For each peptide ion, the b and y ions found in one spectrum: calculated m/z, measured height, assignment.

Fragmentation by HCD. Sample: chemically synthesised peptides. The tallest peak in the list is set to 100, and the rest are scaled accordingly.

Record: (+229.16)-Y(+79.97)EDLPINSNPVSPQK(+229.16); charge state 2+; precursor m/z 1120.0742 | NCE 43
<pre>
376.276=39.0 y_1;
473.200=15.0 b_1;
504.334=6.0 y_2;
601.387=55.0 y_3;
602.242=11.0 b_2;
688.419=32.0 y_4;
717.269=100.0 b_3;
787.488=3.0 y_5;
830.353=35.0 b_4;
884.540=15.0 y_6;
927.406=5.0 b_5;
1040.490=6.0 b_6;
1154.533=3.0 b_7;
1355.608=3.0 b_9
</pre>

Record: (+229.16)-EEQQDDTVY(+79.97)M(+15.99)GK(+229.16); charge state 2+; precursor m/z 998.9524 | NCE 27
<pre>
359.213=28.0 b_1;
376.276=16.0 y_1;
433.297=22.0 y_2;
488.255=32.0 b_2;
580.333=15.0 y_3;
616.314=22.0 b_3;
744.373=25.0 b_4;
823.362=24.0 y_4;
859.399=72.0 b_5;
922.431=13.0 y_5;
974.426=100.0 b_6;
1023.478=69.0 y_6;
1075.474=16.0 b_7;
1138.505=55.0 y_7;
1174.542=29.0 b_8;
1253.532=14.0 y_8;
1417.572=14.0 b_9;
1638.692=11.0 y_11
</pre>

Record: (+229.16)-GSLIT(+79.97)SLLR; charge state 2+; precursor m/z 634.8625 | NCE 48
<pre>
175.119=100.0 y_1;
287.192=15.0 b_1;
288.203=12.0 y_2;
374.224=47.0 b_2;
401.287=4.0 y_3;
487.308=67.0 b_3;
488.319=21.0 y_4;
600.392=14.0 b_4
</pre>

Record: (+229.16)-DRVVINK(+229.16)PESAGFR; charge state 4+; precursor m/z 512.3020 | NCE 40
<pre>
175.119=92.2 y_1;
251.153=64.5 b_2^2+;
300.687=10.0 b_3^2+;
322.187=4.4 y_2;
345.197=45.6 b_1;
350.221=11.1 b_4^2+;
379.209=11.1 y_3;
382.190=11.1 y_7^2+;
406.763=8.9 b_5^2+;
428.612=22.2 b_7^3+;
450.246=8.9 y_4;
463.785=14.4 b_6^2+;
501.298=7.8 b_2;
503.977=34.4 b_9^3+;
532.987=33.3 b_10^3+;
537.278=62.2 y_5;
556.666=23.3 b_11^3+;
560.819=22.2 y_8^2+;
568.004=17.8 y_13^3+;
575.674=54.4 b_12^3+;
600.367=5.6 b_3;
617.841=42.2 y_9^2+;
624.696=32.2 b_13^3+;
642.414=7.8 b_7^2+;
666.321=26.7 y_6;
674.383=33.3 y_10^2+;
699.435=4.4 b_4;
723.917=13.3 y_11^2+;
763.373=100.0 y_7;
773.451=16.7 y_12^2+;
812.519=5.6 b_5;
863.007=10.0 b_12^2+;
926.562=14.4 b_6
</pre>

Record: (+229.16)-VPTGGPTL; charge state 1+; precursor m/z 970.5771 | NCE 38
<pre>
233.150=7.0 y_2;
329.239=100.0 b_1;
330.202=32.0 y_3;
387.224=7.0 y_4;
426.291=5.0 b_2;
444.245=4.0 y_5;
545.293=5.0 y_6;
584.361=7.0 b_4;
641.382=9.0 b_5;
642.346=24.0 y_7;
839.482=1.0 b_7
</pre>

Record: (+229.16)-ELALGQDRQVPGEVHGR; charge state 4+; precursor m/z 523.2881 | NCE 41
<pre>
175.119=29.0 y_1;
185.103=46.0 y_3^2+;
232.140=45.0 y_2;
234.638=10.0 y_4^2+;
327.670=2.0 y_6^2+;
359.213=47.0 b_1;
369.199=68.0 y_3;
376.196=12.0 y_7^2+;
417.218=1.0 y_11^3+;
468.268=35.0 y_4;
472.297=59.0 b_2;
543.334=100.0 b_3;
556.817=53.0 b_8^2+;
567.810=6.0 y_10^2+;
597.310=12.0 y_5;
620.846=52.0 b_9^2+;
625.323=3.0 y_11^2+;
639.344=4.0 b_16^3+;
654.332=38.0 y_6;
670.380=22.0 b_10^2+;
689.353=3.0 y_12^2+;
713.440=6.0 b_5;
717.863=15.0 y_13^2+;
747.417=17.0 b_12^2+;
751.385=37.0 y_7;
774.406=4.0 y_14^2+;
809.924=2.0 y_15^2+;
811.939=13.0 b_13^2+;
841.498=4.0 b_6;
850.453=2.0 y_8;
956.525=6.0 b_7;
958.513=1.0 b_16^2+;
978.512=1.0 y_9
</pre>

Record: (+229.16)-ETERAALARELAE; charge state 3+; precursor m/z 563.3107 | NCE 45
<pre>
148.060=100.0 y_1;
219.098=42.2 y_2;
359.213=82.8 b_1;
373.206=46.9 b_4^2+;
408.724=10.9 b_5^2+;
444.243=45.3 b_6^2+;
460.260=56.2 b_2;
500.785=45.3 b_7^2+;
536.303=67.2 b_8^2+;
550.315=26.6 y_10^2+;
589.303=65.6 b_3;
617.325=12.5 y_5;
665.360=25.0 y_12^2+;
688.362=40.6 y_6;
801.446=50.0 y_7;
872.484=45.3 y_8;
943.521=50.0 y_9
</pre>

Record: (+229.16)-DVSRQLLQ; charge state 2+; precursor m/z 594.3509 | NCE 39
<pre>
147.076=24.7 y_1;
260.160=9.1 y_2;
329.206=2.6 y_5^2+;
344.203=100.0 b_4^2+;
345.197=93.5 b_1;
408.232=50.6 b_5^2+;
444.266=53.2 b_2;
464.774=50.6 b_6^2+;
521.316=49.3 b_7^2+;
531.298=39.0 b_3;
657.404=6.5 y_5;
687.399=28.6 b_4;
744.436=15.6 y_6;
843.505=92.2 y_7;
928.541=6.5 b_6
</pre>

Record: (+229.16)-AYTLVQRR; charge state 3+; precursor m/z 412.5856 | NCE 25
<pre>
166.114=2.7 y_2^2+;
175.119=91.8 y_1;
230.143=8.2 y_3^2+;
279.677=15.1 y_4^2+;
301.207=9.6 b_1;
331.220=9.6 y_2;
336.219=6.8 y_5^2+;
459.279=31.5 y_3;
464.271=32.9 b_2;
468.275=15.1 y_7^2+;
531.319=71.2 b_7^2+;
565.318=100.0 b_3;
671.431=2.7 y_5;
678.402=89.1 b_4;
777.471=17.8 b_5;
905.529=6.8 b_6
</pre>

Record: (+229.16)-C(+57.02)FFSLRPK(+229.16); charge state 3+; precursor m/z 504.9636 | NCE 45
<pre>
237.168=7.0 y_2^2+;
371.760=2.0 y_4^2+;
376.276=48.0 y_1;
390.201=57.0 b_1;
415.276=2.0 y_5^2+;
473.328=100.0 y_2;
488.811=2.0 y_6^2+;
520.781=3.0 b_6^2+;
537.269=49.0 b_2;
562.345=5.0 y_7^2+;
684.338=29.0 b_3;
742.514=2.0 y_4;
771.370=25.0 b_4;
829.546=3.0 y_5;
884.454=6.0 b_5;
976.614=3.0 y_6;
1123.682=3.0 y_7
</pre>